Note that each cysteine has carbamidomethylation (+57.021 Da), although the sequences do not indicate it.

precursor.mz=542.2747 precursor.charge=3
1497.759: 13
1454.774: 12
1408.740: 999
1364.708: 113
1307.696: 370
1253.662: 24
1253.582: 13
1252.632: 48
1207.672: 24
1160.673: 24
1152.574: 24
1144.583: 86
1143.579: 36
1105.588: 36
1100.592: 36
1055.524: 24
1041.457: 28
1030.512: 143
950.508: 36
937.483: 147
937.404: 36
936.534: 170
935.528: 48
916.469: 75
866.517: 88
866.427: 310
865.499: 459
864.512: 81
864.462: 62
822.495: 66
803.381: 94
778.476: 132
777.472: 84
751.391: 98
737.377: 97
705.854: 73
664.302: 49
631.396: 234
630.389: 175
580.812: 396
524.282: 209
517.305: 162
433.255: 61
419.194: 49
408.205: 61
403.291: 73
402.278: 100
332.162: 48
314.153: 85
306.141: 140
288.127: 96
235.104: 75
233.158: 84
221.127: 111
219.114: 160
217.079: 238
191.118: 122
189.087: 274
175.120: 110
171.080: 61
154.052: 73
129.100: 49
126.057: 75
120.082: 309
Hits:
* SETFINLREVCTR (99%)
Modified residues: only the fixed ones
Monoisotopic mass: 1623.8039 Da
Mass error: -1.0 ppm
Intensity explained: 42%
Cleavages seen: 6 of 12
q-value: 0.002
Precursor neutral mass: 1623.802 Da
Fragment ions:
  120.082 imm. F
  175.120 y1
  189.087 a2
  217.079 b2
  524.282 y8++
  580.812 y9++
  664.302 y5
  803.381 y6-NH3
  916.469 y7-NH3
  1030.512 y8-NH3
  1143.579 y9-NH3
  1307.696 y10
  1408.740 y11

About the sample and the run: Sampled organism(s): Cyprinus carpio. Protease used: trypsin. Measured on TripleTOF 5600.